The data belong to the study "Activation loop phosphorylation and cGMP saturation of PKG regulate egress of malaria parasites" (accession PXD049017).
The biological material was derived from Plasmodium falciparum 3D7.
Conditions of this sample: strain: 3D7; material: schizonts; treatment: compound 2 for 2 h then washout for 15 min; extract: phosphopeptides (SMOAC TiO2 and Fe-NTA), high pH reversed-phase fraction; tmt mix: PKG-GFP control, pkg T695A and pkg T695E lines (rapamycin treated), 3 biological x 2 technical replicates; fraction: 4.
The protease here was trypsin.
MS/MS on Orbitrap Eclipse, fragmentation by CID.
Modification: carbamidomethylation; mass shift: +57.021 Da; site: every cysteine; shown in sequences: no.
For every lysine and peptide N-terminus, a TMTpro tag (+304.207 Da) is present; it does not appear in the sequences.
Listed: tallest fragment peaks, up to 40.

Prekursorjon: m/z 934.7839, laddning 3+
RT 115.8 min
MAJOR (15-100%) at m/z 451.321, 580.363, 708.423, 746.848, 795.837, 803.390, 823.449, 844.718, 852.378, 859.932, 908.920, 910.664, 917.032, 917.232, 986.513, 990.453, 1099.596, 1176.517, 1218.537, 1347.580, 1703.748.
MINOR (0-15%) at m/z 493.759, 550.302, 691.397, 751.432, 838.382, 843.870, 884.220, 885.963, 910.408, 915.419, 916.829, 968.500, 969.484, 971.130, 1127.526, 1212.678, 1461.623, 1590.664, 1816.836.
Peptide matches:
1) GIFEDS(ph)GGAENEIIYDQEK (confidence 99%)
Mods: phosphorylation on S6
Calculated mass: 2801.3294 Da
Precursor error: +0.2 ppm
Intensity explained: 45%
Backbone bonds with an ion: 11 of 18
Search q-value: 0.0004
Species: Plasmodium falciparum
Neutral mass: 2801.330 Da
Marked peaks:
451.321 y1
580.363 y2
708.423 y3
823.449 y4
986.513 y5
493.759 y5²⁺
1099.596 y6
550.302 y6²⁺
1212.678 y7
751.432 b4
1218.537 b9
1347.580 b10
1461.623 b11
1590.664 b12
1703.748 b13
1816.836 b14
691.397 y3-NH3
968.500 y5-H2O
969.484 y5-NH3